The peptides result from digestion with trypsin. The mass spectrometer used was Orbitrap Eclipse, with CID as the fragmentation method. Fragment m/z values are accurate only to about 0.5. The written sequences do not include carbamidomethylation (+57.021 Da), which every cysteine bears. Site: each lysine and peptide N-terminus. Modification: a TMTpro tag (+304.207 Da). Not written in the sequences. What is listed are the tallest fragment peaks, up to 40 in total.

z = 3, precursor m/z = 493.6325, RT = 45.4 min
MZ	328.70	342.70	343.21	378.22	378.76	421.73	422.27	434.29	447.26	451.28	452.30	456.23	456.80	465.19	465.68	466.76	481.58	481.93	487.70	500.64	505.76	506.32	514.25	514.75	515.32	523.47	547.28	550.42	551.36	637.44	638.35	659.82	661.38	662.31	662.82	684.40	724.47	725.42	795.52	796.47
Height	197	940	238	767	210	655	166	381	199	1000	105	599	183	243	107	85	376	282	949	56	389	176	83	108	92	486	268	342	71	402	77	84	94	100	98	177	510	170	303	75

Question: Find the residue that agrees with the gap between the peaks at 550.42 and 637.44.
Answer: Gap: 87.02 | Match: serine (S) | Residue mass: 87.03

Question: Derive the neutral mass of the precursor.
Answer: The expression (m/z − 1.00728) × 3 evaluates to 1477.876 Da.

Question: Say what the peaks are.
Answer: 451.28 [y1 +K], 550.42 [y2 +V], 637.44 [y3 +S], 724.47 [y4 +S], 795.52 [y5 +A], 523.47 [y7^2+ +IH], 434.29 [b1 +E], 547.28 [b2 +I], 684.40 [b3 +H], 342.70 [b3^2+], 378.22 [b4^2+ +A], 421.73 [b5^2+ +S], 465.19 [b6^2+ +S], 487.70 [precursor-H2O^3+], 452.30 [y1 M+1], 551.36 [y2 M+1], 638.35 [y3 M+1], 725.42 [y4 M+1], 796.47 [y5 M+1]

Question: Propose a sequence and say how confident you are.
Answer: {"EIHASSVK": 0.99}

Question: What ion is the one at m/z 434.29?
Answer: The peak at m/z 434.29 is the ion b1, which here means the first residue (E), charge 1+.

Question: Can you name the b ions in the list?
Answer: b1, b2, b3, b4, b5 and b6.